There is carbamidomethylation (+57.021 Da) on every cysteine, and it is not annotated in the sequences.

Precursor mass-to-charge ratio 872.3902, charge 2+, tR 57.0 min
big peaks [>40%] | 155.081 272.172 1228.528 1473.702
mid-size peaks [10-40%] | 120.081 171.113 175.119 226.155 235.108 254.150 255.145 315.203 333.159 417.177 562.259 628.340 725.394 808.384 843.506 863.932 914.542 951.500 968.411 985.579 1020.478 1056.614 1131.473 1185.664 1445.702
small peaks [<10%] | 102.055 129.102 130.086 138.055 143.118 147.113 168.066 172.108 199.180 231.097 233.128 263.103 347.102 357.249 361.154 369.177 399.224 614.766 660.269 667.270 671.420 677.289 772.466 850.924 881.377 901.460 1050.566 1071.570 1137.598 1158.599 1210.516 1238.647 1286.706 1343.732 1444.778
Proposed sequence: DFPGVPYSGFDFND(-h2o)GK
Estimated probability: 0.80
Other possibilities: none of these (0.20)
Precursor neutral mass: 1742.766 Da
Labelled peaks:
mz,ion
147.113,y1
562.259,y5
677.289,y6
881.377,y8
968.411,y9
1131.473,y10
1228.528,y11
614.766,y11²⁺
263.103,b2
417.177,b4
129.102,y1-H2O
130.086,y1-NH3
660.269,y6-NH3
1210.516,y11-H2O
235.108,a2
254.150,int(PGV)
667.270,int(PYSGFD)
120.081,imm F

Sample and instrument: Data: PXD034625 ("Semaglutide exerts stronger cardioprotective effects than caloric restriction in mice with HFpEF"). organism=Mus musculus. Sample conditions: material: blood plasma. Enzymatic digestion was performed using trypsin. These are HCD spectra.